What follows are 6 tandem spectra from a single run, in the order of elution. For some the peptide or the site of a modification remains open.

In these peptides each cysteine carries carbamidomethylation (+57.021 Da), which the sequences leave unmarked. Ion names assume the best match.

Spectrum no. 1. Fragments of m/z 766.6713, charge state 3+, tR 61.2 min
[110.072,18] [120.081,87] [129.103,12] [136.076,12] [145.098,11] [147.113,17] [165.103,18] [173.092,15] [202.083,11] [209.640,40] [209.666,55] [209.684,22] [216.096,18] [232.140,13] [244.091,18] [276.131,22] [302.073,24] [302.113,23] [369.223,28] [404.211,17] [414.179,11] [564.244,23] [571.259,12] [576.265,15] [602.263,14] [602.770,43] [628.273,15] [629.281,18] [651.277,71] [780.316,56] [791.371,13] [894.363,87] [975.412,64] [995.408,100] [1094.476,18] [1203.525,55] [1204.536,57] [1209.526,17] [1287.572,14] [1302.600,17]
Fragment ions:
147.113 → y1 +K
404.211 → y3 +QE
564.244 → y4 +C
651.277 → y5 +S
780.316 → y6 +E
894.363 → y7 +N
995.408 → y8 +T
1094.476 → y9 +V
276.131 → b2 +FQ
975.412 → b8
1203.525 → b10 +ID
602.263 → b10^2+
1302.600 → b11 +V
129.103 → y1-H2O
216.096 → TN internal
244.091 → NE internal
628.273 → PMGNID internal
110.072 → immonium H
120.081 → immonium F
136.076 → immonium Y
629.281 → PMGNID internal isotope
1204.536 → b10 isotope
Sequence: FQYHPMGNIDVTNESCQEK at M+1
ID confidence: 0.99
Could also be: nothing close
Molecular formula: C97H145N27O34S2
Share of listed intensity explained: 68%

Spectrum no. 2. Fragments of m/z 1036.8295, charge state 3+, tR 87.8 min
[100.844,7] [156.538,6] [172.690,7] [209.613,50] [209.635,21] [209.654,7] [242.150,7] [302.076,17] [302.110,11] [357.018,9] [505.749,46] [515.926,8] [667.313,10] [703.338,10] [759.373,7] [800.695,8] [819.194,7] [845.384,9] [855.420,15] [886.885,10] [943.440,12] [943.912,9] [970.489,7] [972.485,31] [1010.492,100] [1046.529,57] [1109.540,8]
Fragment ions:
1010.492 → y10
505.749 → y10^2+
1109.540 → y11 +V
972.485 → y18^2+
886.885 → b17^2+
943.440 → b18^2+ +L
Sequence: SCGM(ox)LLAASDAAHENVELLVPPEGSVPGDR at M+1
ID confidence: 0.60
Could also be: something unlisted (confidence 0.40)

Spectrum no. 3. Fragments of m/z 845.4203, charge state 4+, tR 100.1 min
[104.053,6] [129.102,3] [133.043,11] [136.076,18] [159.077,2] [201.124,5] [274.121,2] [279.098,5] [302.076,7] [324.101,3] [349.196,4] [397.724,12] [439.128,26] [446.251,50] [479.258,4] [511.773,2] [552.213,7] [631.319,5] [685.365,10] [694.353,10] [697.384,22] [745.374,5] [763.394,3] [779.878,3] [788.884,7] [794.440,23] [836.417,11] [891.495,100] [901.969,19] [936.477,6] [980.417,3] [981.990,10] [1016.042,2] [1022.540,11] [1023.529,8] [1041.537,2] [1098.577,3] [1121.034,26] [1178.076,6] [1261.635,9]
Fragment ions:
697.384 → y6
349.196 → y6^2+
794.440 → y7 +P
397.724 → y7^2+
891.495 → y8 +P
446.251 → y8^2+
1022.540 → y9 +M
511.773 → y9^2+
479.258 → b4
694.353 → b7 +SGA
1098.577 → b11
1261.635 → b12 +Y
631.319 → b12^2+
745.374 → b14^2+ +PM
788.884 → b15^2+ +S
901.969 → b17^2+ +LL
981.990 → b18^2+ +C
1121.034 → b20^2+ +YD
129.102 → y1-H2O
779.878 → b15-H2O^2+
836.417 → b16-H2O^2+
201.124 → SL internal
274.121 → LC internal
279.098 → YD internal
324.101 → CY internal
439.128 → CYD internal
552.213 → LCYD internal
104.053 → immonium M
133.043 → immonium C(cam)
136.076 → immonium Y
Sequence: LVEHSGAPGHIYPMSLLCYDIMPPPPQVEK at M+3
ID confidence: 0.90
Could also be: nothing close
Molecular formula: C153H235N37O43S3
Share of listed intensity explained: 89%

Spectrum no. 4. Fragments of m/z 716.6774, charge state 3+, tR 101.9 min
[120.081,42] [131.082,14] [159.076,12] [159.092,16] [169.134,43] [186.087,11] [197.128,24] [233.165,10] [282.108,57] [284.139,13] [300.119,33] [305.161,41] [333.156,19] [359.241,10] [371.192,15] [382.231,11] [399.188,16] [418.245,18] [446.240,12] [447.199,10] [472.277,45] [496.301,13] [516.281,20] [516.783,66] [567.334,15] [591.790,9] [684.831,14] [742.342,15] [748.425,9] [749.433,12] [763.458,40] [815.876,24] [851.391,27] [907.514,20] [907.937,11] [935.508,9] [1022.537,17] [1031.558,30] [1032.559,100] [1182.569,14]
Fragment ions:
359.241 → y3 +LAR
496.301 → y4 +H
567.334 → y5 +A
763.458 → y7 +PV
382.231 → y7^2+
907.514 → y9 +GS
1022.537 → y10 +D
1182.569 → y11 +C
591.790 → y11^2+
684.831 → y12^2+ +W
742.342 → y13^2+ +D
815.876 → y14^2+ +F
851.391 → y15^2+ +A
907.937 → y16^2+ +L
186.087 → b3 +AGG
333.156 → b4 +F
446.240 → b5 +L
305.161 → a4
418.245 → a5
120.081 → immonium F
159.092 → immonium W
Sequence: AGGFLAFDWCDGSPVAHLAR at M+1
ID confidence: 0.99
Could also be: nothing close
Molecular formula: C97H139N27O27S
Share of listed intensity explained: 43%

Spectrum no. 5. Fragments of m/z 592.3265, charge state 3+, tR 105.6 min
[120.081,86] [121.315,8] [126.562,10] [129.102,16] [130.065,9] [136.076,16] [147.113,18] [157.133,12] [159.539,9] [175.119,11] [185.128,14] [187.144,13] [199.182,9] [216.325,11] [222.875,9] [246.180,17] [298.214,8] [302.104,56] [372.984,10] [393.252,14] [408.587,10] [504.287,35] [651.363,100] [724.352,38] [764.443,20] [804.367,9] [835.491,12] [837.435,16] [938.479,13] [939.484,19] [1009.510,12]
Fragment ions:
147.113 → y1 +K
246.180 → y2 +V
393.252 → y3 +F
724.352 → y6 +DSE
837.435 → y7 +L
938.479 → y8 +T
1009.510 → y9 +A
504.287 → b4
651.363 → b5 +F
764.443 → b6 +L
835.491 → b7 +A
129.102 → y1-H2O
157.133 → AL-CO internal
185.128 → AL internal
120.081 → immonium F
136.076 → immonium Y
939.484 → y8 isotope
Sequence: RYALFLATLDSEFVK at M+2
ID confidence: 0.99
Could also be: nothing close
Molecular formula: C84H129N19O23
Share of listed intensity explained: 72%

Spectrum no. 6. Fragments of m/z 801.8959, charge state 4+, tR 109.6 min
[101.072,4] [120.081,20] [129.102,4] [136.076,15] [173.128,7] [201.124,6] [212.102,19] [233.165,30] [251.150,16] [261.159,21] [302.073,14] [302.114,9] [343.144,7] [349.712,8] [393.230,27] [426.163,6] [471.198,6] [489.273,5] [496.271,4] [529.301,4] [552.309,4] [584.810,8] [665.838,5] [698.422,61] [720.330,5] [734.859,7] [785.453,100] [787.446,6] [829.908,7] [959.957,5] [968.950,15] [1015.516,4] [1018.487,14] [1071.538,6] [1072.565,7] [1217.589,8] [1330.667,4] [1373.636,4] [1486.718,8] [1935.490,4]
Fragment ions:
698.422 → y7
349.712 → y7^2+
584.810 → y11^2+
251.150 → b2 +LH
968.950 → b17^2+
1018.487 → b18^2+ +V
129.102 → y1-H2O
1330.667 → y25-H2O^2+
959.957 → b17-H2O^2+
343.144 → PNM internal
471.198 → PNMQ internal
101.072 → immonium Q
Sequence: LHCDMSDAVNILTHISEVPNMQPGIGNLK at M+1
ID confidence: 0.60
Could also be: something unlisted (confidence 0.40)

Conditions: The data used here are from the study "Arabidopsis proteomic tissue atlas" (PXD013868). The biological source of the sample is Arabidopsis thaliana. Sample conditions: strain: Columbia-0; genotype: wild type. For digestion, trypsin was used. Acquisition: HCD on Q Exactive HF.